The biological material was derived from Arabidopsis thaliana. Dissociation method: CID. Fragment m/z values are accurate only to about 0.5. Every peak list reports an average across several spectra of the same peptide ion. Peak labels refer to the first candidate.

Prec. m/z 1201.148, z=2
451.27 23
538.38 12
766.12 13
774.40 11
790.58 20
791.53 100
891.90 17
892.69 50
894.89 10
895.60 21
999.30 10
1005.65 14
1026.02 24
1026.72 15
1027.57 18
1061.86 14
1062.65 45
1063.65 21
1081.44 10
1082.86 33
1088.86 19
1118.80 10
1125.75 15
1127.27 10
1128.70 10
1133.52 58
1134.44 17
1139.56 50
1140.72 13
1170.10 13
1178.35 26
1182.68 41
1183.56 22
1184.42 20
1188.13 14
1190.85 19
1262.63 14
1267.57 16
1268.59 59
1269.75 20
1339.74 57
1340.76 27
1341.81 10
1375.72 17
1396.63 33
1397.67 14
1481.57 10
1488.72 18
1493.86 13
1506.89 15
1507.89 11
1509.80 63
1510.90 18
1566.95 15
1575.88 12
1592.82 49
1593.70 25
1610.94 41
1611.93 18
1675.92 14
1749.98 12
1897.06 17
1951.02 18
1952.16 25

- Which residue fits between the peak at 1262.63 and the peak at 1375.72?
  Gap of 113.09 observed, consistent with residue mass 113.08 for leucine or isoleucine (L/I).

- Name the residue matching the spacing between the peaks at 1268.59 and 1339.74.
  The interval measures 71.15 and matches alanine (A), residue mass 71.04.

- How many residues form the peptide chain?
  16 residues in total.

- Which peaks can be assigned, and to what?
    451.27 y1
  774.40 y4-17
  791.53 y4
  892.69 y5
  895.60 b5
  1005.65 y6
  1026.72 b6
  1062.65 y7
  1063.65 y7+i
  1133.52 y8
  1134.44 y8+i
  1139.56 b7
  1140.72 b7+i
  1262.63 y9
  1268.59 b8
  1269.75 b8+i
  1339.74 b9
  1340.76 b9+i
  1375.72 y10
  1396.63 b10
  1397.67 b10+i
  1488.72 y11-18
  1506.89 y11
  1507.89 y11+i
  1509.80 b11
  1510.90 b11+i
  1592.82 b12-18
  1593.70 b12-18+i
  1610.94 b12
  1611.93 b12+i
  1749.98 y13
  1897.06 y14
  1951.02 b15
  1952.16 b15+i

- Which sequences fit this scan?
  [iTRAQ8plex]-SLFNEMLEAGLTPNEK[iTRAQ8plex]
Estimated probability: 99%

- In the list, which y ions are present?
  y1, y4, y5, y6, y7, y8, y9, y10, y11, y13 and y14.

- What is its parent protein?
  Pentatricopeptide repeat-containing protein At5g46580, chloroplastic (At5g46580, Q9LS25), residues 347 to 362.

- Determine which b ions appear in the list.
  b5, b6, b7, b8, b9, b10, b11, b12 and b15.